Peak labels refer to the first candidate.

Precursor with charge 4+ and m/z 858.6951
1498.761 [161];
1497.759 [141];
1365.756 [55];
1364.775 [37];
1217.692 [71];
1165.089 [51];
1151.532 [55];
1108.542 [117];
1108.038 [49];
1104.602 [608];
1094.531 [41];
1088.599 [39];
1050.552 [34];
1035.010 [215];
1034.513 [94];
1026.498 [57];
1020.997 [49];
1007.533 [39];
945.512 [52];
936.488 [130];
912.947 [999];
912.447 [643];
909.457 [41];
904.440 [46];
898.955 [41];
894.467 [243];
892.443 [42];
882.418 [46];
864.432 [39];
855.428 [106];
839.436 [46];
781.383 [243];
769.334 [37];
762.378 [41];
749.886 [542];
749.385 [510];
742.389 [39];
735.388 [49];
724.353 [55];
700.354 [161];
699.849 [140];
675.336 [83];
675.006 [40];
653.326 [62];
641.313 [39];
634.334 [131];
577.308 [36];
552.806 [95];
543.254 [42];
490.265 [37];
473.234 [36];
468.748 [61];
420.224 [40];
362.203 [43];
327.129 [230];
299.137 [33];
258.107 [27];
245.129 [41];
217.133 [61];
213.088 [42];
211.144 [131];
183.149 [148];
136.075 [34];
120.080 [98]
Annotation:
* 362.203 = y4
* 490.265 = y5 +Q
* 653.326 = y6 +Y
* 724.353 = y7 +A
* 781.383 = y8 +G
* 894.467 = y9 +I
* 1104.602 = y11 +PI
* 552.806 = y11^2
* 1217.692 = y12 +L
* 1364.775 = y13 +F
* 945.512 = b8
* 577.308 = b10^2 +HA
* 634.334 = b11^2 +N
* 699.849 = b12^2 +M
* 1497.759 = b13 +V
* 749.385 = b13^2
* 855.428 = b15^2 +PD
* 912.447 = b16^2 +N
* 1034.513 = b18^2 +PF
* 1108.038 = b19^2 +F
* 473.234 = y5-17
* 183.149 = int LP-28
* 211.144 = int LP
* 213.088 = int PD
* 217.133 = int PF-28
* 245.129 = int PF
* 327.129 = int PDN
* 120.080 = imm. F
* 136.075 = imm. Y
* 700.354 = b12^2 isotope
* 749.886 = b13^2 isotope
* 912.947 = b16^2 isotope
* 1035.010 = b18^2 isotope
* 1108.542 = b19^2 isotope
* 1498.761 = b13 isotope
Likeliest peptide: RLVYEVNAHANMVPDNPFFLPIIGAYQGASK
ID confidence: 99%
Calculated mass: 3430.7496 Da; Bond coverage: 16 of 30; Source protein: Serine/threonine-protein kinase WNG1 (ROP35, A0A7J6K7Y0); Protein's organism: Toxoplasma gondii

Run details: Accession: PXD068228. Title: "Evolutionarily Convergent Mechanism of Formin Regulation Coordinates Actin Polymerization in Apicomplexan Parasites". Species sampled: Toxoplasma gondii ME49. The sample: strain: ME49; extract: in-gel tryptic digest. Enzyme: trypsin. Run on Orbitrap Eclipse.